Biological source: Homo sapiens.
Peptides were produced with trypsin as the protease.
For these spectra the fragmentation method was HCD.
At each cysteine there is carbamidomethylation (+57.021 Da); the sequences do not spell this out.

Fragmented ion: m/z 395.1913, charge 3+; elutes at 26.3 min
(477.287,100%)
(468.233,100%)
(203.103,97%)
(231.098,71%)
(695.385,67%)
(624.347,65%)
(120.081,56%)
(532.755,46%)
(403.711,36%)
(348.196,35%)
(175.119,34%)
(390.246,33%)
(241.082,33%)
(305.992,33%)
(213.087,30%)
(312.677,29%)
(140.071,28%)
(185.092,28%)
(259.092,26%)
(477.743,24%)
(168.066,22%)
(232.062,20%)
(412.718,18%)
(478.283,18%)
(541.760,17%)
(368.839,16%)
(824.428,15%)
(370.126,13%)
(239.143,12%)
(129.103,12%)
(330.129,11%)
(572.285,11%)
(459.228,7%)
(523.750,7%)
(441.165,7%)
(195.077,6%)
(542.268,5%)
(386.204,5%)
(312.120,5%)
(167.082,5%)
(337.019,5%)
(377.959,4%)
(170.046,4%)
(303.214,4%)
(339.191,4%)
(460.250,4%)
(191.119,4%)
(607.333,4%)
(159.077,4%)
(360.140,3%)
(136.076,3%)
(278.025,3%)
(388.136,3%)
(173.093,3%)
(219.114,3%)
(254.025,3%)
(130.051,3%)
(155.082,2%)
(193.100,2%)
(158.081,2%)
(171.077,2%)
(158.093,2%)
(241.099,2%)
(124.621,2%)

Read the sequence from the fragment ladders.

Converting the precursor at m/z 395.1913 (3+) to neutral mass gives 1182.552 Da.

Reading the y ions from the C-terminus, with water plus a proton (19.018) as the start:
y1 175.119: +156.101 = R
y2 303.214: +128.095 = K
y3 390.246: +87.032 = S
y5 624.347: +234.101 = a gap that could be A + Y, or F + S, or H + P
y6 695.385: +71.038 = A
y7 824.428: +129.043 = E
Spacing between the final y ion and MH+: 359.13 = residues left unassigned

b-ion series, N-terminus onward, starting at 1.007 (a proton):
b2 231.098: +230.091 = a gap that could be E + T, or M + V
b3 360.140: +129.042 = E

Reading, N- to C-terminus: [230.091]EEA[234.101]SKR (unresolved stretches are given as masses).

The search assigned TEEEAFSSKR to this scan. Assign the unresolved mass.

230.091: TE, 230.090 by calculation
234.101: FS, 234.100 by calculation
Its calculated mass is 1182.552 Da, and the precursor gives 1182.552.

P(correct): 0.99
Fragment matches:
120.081  imm. F
158.093  y1-NH3
175.119  y1
191.119  internal-AF-CO
203.103  a2
213.087  b2-H2O
219.114  internal-AF
231.098  b2
239.143  y4²⁺
241.082  internal-EE-H2O
259.092  internal-EE
303.214  y2
312.120  internal-EEA-H2O
312.677  y5²⁺
330.129  internal-EEA
339.191  y6-H2O²⁺
348.196  y6²⁺
360.140  b3
370.126  internal-EEE-H2O
388.136  internal-EEE
390.246  y3
403.711  y7-H2O²⁺
412.718  y7²⁺
460.250  y4-NH3
468.233  y8-H2O²⁺
532.755  y9-H2O²⁺
541.760  y9²⁺
624.347  y5
695.385  y6
824.428  y7